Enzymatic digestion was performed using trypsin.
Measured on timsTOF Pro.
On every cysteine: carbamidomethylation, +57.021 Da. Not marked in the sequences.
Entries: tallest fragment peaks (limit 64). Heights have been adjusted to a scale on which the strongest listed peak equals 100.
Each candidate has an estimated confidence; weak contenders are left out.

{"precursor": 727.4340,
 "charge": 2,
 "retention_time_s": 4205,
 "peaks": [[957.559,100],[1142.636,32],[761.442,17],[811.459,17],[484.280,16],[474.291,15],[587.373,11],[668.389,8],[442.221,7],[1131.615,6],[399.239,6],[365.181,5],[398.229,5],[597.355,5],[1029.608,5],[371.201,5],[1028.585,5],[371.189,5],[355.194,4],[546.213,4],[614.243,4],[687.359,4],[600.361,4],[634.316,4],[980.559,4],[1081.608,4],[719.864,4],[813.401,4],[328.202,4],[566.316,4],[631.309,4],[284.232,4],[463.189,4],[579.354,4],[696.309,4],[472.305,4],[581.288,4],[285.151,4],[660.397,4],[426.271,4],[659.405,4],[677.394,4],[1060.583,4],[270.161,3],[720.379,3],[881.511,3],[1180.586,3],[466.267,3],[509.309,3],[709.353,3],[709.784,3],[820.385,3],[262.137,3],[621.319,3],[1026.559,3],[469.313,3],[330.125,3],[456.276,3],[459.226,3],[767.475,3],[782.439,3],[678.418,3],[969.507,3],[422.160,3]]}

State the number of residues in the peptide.
A total of 14 residues.

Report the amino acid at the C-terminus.
K = lysine.

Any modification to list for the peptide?
Nope.

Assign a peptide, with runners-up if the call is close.
VLVNAPVSSILVDK
Confidence: secure

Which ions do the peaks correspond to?
262.137: y2 | 284.232: a3 | 355.194: int APVS | 371.189: int PVSS | 426.271: b4 | 456.276: y4-H2O | 474.291: y4 | 587.373: y5 | 597.355: int PVSSIL | 761.442: y7 | 957.559: y9 | 980.559: b10 | 1028.585: y10 | 1142.636: y11